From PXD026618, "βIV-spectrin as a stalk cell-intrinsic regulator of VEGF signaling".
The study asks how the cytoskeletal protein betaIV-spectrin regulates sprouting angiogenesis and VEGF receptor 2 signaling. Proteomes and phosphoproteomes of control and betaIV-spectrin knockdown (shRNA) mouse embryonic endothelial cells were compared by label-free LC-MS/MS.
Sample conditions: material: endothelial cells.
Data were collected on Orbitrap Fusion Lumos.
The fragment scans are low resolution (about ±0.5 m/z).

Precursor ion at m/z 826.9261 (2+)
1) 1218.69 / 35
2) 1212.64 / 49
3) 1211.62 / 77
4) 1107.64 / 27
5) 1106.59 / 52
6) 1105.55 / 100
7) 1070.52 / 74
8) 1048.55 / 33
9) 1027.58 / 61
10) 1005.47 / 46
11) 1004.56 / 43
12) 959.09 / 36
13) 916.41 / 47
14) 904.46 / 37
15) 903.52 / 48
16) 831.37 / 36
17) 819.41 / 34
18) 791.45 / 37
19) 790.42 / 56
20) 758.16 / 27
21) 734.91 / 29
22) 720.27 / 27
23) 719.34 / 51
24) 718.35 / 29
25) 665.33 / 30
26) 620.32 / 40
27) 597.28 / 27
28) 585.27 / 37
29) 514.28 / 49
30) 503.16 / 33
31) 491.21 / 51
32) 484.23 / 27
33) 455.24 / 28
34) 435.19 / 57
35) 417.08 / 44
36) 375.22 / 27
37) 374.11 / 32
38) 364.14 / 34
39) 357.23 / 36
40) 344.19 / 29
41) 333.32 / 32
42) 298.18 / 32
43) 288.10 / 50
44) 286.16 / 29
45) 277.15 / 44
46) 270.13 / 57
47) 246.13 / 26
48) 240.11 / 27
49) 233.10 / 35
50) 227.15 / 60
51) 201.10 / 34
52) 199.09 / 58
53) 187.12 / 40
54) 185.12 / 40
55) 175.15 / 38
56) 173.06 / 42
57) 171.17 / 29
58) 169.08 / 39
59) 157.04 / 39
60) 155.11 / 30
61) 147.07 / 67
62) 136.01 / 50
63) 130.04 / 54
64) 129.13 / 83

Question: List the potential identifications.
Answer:
- ASEM(+15.99)ITTLAVESASVK, secure, 99%

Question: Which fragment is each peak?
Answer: y(1)-H2O at 129.13 | y(1) at 147.07 | y(2) at 246.13 | b(3)-H2O at 270.13 | b(3) at 288.10 | y(3) at 333.32 | b(4)-H2O at 417.08 | b(4) at 435.19 | y(5) at 491.21 | y(6) at 620.32 | y(7) at 719.34 | y(7) iso1 at 720.27 | y(8) at 790.42 | y(8) iso1 at 791.45 | y(9) at 903.52 | b(9)-H2O at 916.41 | y(10) at 1004.56 | y(11) at 1105.55 | y(11) iso1 at 1106.59 | y(12) at 1218.69

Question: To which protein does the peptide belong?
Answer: A-kinase anchor protein 12 (Akap12, Q9WTQ5), residues 1589 to 1604.

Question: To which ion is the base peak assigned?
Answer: The peak at m/z 1105.55 is assigned to y(11), which represents the last 11 residues (TTLAVESASVK), charge 1+.

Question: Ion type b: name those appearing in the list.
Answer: b3 and b4.